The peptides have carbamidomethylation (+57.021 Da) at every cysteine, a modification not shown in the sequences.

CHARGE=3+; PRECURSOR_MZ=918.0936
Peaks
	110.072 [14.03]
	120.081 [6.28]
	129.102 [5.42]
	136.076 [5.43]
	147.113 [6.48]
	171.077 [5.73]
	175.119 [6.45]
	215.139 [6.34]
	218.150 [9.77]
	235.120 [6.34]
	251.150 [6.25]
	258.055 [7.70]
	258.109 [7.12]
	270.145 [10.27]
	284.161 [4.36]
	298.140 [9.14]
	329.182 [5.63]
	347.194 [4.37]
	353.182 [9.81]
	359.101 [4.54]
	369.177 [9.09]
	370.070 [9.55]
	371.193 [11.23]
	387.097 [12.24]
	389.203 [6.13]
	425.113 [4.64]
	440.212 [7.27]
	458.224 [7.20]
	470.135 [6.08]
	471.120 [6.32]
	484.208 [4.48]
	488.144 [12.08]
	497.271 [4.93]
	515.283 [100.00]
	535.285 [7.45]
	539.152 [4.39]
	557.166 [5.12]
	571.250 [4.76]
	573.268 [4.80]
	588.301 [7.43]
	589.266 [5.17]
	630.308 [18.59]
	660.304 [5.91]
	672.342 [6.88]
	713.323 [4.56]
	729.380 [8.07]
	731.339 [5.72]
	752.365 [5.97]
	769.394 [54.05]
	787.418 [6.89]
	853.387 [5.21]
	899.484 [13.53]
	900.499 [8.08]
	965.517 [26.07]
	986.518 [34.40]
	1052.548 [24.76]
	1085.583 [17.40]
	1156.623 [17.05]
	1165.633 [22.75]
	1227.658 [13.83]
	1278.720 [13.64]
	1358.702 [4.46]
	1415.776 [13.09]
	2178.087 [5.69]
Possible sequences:
1) CN[Ammonia-loss]ETSNFDDSALHLLSPVPHTSTAR (75%)
Precursor neutral mass: 2751.259 Da
Peak annotations: 175.119 y1, 535.285 y5, 672.342 y6, 769.394 y7, 965.517 y9, 1052.548 y10, 1165.633 y11, 1278.720 y12, 1415.776 y13, 2178.087 y20, 258.055 b2, 387.097 b3, 488.144 b4, 752.365 y7-NH3, 370.070 b3-NH3, 470.135 b4-H2O, 471.120 b4-NH3, 557.166 b5-H2O, 359.101 a3, 284.161 SPV internal, 110.072 Imm-H, 120.081 Imm-F

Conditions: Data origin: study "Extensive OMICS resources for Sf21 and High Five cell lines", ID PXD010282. Species listed for the study: Spodoptera frugiperda and Trichoplusia ni. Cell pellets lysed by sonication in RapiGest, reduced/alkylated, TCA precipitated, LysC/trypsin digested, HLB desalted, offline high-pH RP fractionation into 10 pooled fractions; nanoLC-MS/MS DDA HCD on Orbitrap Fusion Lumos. Conditions of this sample: strain: Sf21; material: cells; extract: tryptic peptides, high pH reversed-phase prefractionated; method: MaxQuant Andromeda peak list, HCD FTMS. Enzymatic digestion was performed using trypsin. Fragment peaks have been charge-reduced to 1+ wherever their charge could be determined.